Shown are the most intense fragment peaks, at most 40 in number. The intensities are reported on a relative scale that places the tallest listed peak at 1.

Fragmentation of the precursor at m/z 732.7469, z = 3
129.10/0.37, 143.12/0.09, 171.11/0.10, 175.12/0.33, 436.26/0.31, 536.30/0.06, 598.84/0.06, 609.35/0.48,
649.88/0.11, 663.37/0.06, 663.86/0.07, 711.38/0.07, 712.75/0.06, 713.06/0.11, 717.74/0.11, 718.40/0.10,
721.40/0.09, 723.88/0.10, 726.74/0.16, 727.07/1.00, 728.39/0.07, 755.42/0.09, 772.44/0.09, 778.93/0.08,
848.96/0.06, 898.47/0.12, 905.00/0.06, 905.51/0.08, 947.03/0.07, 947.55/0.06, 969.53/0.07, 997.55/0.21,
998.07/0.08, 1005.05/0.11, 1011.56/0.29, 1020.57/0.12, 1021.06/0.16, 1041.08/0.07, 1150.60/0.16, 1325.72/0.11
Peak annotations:
175.12,y1
772.44,y6
436.26,y7^2+
536.30,y9^2+
649.88,y11^2+
778.93,y13^2+
171.11,b2
898.47,b8
997.55,b9
598.84,b11^2+
1325.72,b12
663.37,b12^2+
947.03,b17^2+
1011.56,b18^2+
755.42,y6-NH3
905.00,y15-NH3^2+
969.53,y16-NH3^2+
1005.05,y17-NH3^2+
143.12,a2
726.74,precursor-H2O^3+
727.07,precursor-NH3^3+
Interpretation: VAAEIREEVKAEVAQLRER (confidence 99%)
Modified residues: none
Formula: C93H162N30O31
Explained intensity: 60%
Bond coverage: 10 of 18
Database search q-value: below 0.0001
Order taken from the database: V1-A2, A3-R6, A14-R17

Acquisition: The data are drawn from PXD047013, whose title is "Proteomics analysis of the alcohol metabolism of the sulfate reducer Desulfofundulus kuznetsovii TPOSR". In terms of species, the sample is from Desulfofundulus sp. TPOSR. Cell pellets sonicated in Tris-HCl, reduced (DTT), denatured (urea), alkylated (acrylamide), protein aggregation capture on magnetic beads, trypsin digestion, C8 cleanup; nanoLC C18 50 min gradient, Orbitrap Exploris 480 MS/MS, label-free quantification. Conditions of this sample: strain: TPOSR (DSM 110707); genome: GCF_011393055.1; material: cells; treatment: lactate (20 mM) as electron donor; time: mid-exponential phase. The proteins had been digested by trypsin. Setup: Orbitrap Exploris 480, HCD.